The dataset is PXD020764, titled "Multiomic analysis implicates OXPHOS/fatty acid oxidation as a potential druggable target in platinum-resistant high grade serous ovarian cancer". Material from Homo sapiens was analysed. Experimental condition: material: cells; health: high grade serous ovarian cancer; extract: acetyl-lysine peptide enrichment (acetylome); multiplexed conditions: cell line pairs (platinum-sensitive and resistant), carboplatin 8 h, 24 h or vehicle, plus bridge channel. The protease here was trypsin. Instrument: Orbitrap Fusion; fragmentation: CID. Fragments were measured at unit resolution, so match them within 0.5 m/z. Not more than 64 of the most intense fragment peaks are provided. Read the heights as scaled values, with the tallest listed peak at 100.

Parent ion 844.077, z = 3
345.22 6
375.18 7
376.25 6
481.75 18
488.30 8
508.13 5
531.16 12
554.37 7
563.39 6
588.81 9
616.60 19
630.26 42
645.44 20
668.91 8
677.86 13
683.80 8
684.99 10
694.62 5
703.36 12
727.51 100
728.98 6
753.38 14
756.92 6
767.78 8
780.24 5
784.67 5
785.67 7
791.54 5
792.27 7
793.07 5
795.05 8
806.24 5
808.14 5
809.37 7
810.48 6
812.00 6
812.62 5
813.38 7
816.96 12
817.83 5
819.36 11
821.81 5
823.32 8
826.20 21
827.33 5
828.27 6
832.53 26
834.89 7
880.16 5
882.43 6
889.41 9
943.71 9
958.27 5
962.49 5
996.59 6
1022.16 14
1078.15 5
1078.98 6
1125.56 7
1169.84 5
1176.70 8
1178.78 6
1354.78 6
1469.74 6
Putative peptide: (+229.16)-DYHFK(+42.01)VDNDENEHQLSLR
Estimated probability: 99%
Mods: a TMT 6/10/11-plex tag on the N-terminus and acetylation on K5 | Monoisotopic mass: 2529.2087 Da | Matched intensity: 34% | From protein: Nucleophosmin (NPM1, P06748) | Position in protein: 28-45
Assigned peaks:
345.22  b1
481.75  b5++
488.30  y4
563.39  y9++
588.81  b7++
616.60  y5
645.44  b3
668.91  y11-H2O++
677.86  y11++
703.36  b9++
753.38  y6
882.43  y7
889.41  b12++
943.71  y15++
958.27  b13++
962.49  b5
996.59  y8
1022.16  b14++
1125.56  y9
1176.70  b7
1178.78  b17++
1354.78  y11
1469.74  y12